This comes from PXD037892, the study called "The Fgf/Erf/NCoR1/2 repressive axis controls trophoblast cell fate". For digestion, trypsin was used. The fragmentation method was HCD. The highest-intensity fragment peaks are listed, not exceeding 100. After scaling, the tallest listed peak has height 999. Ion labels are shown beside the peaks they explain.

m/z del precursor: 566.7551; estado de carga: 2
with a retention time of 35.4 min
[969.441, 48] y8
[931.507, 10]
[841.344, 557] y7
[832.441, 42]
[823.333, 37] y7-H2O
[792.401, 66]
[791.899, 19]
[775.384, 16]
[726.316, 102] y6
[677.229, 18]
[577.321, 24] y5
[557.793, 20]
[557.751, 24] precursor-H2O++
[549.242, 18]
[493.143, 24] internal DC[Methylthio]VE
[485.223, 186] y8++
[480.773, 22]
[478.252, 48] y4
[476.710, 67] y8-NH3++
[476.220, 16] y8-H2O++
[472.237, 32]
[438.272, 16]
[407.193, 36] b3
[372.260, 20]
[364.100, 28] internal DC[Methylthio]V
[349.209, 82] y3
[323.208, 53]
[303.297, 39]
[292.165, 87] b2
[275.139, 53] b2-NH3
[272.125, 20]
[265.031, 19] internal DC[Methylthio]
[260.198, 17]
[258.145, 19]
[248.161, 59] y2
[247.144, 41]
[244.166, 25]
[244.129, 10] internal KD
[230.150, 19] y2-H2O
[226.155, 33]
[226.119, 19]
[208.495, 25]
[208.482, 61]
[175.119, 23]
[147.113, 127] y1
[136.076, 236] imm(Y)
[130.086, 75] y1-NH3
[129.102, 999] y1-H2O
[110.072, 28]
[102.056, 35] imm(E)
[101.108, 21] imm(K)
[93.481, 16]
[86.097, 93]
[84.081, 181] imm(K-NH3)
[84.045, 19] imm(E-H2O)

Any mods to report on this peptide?
Yes. Reportable: methylthio (MMTS) blocking on C4.

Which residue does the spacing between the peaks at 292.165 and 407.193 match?
That is a gap of 115.028, so it matches aspartate (D) (residue mass 115.027).

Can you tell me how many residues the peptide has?
Number of residues: 9.

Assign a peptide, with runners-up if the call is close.
YKDC[Methylthio]VETTK
Conf.: very high